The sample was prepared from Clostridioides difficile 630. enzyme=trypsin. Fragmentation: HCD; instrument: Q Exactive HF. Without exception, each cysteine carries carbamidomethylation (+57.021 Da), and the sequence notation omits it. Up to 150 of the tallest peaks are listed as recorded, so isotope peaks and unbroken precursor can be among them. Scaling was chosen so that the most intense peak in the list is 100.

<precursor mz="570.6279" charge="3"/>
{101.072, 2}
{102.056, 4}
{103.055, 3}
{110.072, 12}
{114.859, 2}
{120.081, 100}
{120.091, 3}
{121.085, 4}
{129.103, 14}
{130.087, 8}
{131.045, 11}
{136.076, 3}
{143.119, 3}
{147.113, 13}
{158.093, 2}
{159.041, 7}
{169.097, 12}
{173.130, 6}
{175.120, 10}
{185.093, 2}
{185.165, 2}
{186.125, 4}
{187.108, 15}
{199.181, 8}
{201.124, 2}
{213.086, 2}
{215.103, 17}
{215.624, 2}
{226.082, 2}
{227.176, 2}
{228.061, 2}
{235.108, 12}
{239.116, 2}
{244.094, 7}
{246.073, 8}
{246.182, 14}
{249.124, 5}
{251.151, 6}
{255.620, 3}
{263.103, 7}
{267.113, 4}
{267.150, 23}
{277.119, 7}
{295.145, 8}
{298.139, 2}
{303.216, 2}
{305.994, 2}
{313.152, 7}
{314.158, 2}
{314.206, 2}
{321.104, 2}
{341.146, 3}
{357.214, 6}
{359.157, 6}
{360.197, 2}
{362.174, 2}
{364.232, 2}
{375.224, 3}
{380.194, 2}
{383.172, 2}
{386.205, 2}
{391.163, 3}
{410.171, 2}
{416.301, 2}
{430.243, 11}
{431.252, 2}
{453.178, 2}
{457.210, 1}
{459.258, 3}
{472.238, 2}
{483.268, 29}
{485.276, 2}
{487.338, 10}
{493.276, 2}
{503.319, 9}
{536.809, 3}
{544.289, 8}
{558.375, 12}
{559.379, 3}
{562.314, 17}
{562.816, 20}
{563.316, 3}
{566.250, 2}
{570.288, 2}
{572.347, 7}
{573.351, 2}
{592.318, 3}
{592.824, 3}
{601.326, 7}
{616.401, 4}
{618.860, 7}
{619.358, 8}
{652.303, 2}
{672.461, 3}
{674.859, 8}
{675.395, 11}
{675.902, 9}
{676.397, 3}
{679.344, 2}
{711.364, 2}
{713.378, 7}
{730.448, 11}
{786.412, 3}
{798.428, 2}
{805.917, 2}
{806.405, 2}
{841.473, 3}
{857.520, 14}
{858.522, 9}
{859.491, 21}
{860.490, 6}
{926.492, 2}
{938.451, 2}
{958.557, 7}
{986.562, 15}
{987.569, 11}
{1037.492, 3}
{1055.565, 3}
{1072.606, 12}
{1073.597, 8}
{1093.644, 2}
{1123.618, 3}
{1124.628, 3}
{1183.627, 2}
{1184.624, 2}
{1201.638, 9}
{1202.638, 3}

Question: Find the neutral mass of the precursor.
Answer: 1708.862 Da, i.e. (m/z − 1.00728) × 3.

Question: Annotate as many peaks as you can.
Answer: 147.113 [y1 +K] | 246.182 [y2 +V] | 375.224 [y3 +E] | 503.319 [y4 +K] | 616.401 [y5 +I] | 730.448 [y6 +N] | 859.491 [y7 +E] | 430.243 [y7 2+] | 958.557 [y8 +V] | 1072.606 [y9 +N] | 536.809 [y9 2+] | 1201.638 [y10 +E] | 601.326 [y10 2+] | 674.859 [y11 2+ +F] | 805.917 [y13 2+ +DF] | 215.103 [b2 +VD] | 362.174 [b3 +F] | 129.103 [y1-H2O] | 130.087 [y1-NH3] | 357.214 [y3-H2O] | 841.473 [y7-H2O] | 1055.565 [y9-NH3] | 1183.627 [y10-H2O] | 1184.624 [y10-NH3] | 592.318 [y10-H2O 2+] | 187.108 [a2] | 391.163 [internal-FEN] | 410.171 [internal-DFF] | 485.276 [internal-ENIK] | 102.056 [E immonium] | 120.081 [F immonium] | 121.085 [F immonium 13C] | 592.824 [y10-H2O 2+ 13C] | 860.490 [y7 13C] | 1202.638 [y10 13C]

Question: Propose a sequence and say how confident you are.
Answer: VDFFENVENIKEVK
Assignment confidence: high, 99%

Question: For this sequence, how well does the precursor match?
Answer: The computed m/z is 570.6297; the error is therefore -3.1 ppm.

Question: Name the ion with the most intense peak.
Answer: For m/z 120.081, the assignment is F immonium: the immonium ion of phenylalanine.